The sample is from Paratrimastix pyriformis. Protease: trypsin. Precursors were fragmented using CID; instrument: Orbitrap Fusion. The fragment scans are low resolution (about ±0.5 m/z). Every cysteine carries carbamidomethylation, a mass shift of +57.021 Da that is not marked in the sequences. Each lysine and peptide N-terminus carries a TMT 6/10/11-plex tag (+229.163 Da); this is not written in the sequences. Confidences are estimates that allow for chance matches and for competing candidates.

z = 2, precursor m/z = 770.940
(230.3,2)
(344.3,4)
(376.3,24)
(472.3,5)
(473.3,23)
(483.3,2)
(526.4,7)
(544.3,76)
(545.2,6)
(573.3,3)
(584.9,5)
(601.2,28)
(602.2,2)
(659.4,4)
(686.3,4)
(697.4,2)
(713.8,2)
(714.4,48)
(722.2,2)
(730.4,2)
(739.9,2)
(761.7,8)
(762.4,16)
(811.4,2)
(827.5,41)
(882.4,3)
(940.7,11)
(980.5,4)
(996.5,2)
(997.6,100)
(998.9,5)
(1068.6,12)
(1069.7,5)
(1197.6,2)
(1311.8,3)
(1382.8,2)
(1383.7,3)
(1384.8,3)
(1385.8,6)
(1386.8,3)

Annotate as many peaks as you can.
mz,ion
376.3,y1+
473.3,y2+
544.3,y3+
659.4,y4+
827.5,y6+
940.7,y7+
344.3,b1+
472.3,b2+
601.2,b3+
714.4,b4+
811.4,b5+
882.4,b6+
997.6,b7+
1068.6,b8+
697.4,b4-NH3+
980.5,b7-NH3+
573.3,a3+
686.3,a4+
545.2,y3+ isotope
602.2,b3+ isotope

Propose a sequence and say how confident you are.
NQELPADAPK (0.99)

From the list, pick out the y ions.
y1, y2, y3, y4, y6 and y7.

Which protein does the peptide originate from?
Substrate of the Dot/Icm secretion system (PAPYR_10111, A0ABQ8U6Q5), residues 282 to 291.

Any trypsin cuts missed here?
None present.